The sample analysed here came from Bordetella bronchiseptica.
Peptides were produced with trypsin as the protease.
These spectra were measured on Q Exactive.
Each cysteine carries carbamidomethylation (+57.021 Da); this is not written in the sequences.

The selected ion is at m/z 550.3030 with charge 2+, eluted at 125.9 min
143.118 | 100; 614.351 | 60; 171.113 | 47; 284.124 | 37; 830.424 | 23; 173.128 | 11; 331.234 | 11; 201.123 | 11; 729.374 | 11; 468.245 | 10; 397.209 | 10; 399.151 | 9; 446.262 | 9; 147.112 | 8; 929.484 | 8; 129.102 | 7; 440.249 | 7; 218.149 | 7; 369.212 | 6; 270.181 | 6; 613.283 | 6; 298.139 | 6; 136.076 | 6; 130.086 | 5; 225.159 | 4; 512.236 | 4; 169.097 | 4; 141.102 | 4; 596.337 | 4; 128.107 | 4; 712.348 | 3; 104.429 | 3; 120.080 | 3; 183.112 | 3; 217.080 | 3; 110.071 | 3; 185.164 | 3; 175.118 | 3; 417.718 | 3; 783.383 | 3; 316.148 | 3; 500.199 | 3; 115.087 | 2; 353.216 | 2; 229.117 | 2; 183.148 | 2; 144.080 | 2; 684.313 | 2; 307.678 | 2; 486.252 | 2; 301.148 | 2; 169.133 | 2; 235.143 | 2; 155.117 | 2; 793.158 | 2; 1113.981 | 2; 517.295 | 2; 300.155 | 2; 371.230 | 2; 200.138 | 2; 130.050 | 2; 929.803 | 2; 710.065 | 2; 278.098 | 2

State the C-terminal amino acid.
Residue: lysine (K).

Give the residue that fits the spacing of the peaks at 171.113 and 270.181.
The observed gap, 99.068, agrees with the residue mass of valine (V), 99.068.

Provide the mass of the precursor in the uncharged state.
Mass (neutral) 1098.591 Da, computed as (m/z − 1.00728) × 2.

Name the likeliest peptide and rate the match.
GIVTDPADLAK (prob. 0.99)

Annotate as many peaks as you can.
129.102 is y1-H2O; 130.086 is y1-NH3; 141.102 is internal PA-CO; 143.118 is a2; 147.112 is y1; 169.097 is internal PA; 171.113 is b2; 200.138 is y2-H2O; 201.123 is y2-NH3; 217.080 is internal TD; 218.149 is y2; 229.117 is internal DL; 270.181 is b3; 284.124 is internal DPA; 298.139 is internal VTD-H2O; 300.155 is internal ADL; 307.678 is y6++; 316.148 is internal VTD; 331.234 is y3; 353.216 is b4-H2O; 371.230 is b4; 397.209 is internal PADL; 399.151 is internal DPAD; 446.262 is y4; 468.245 is b5-H2O; 486.252 is b5; 517.295 is y5; 596.337 is y6-H2O; 614.351 is y6; 712.348 is y7-NH3; 729.374 is y7; 830.424 is y8; 929.484 is y9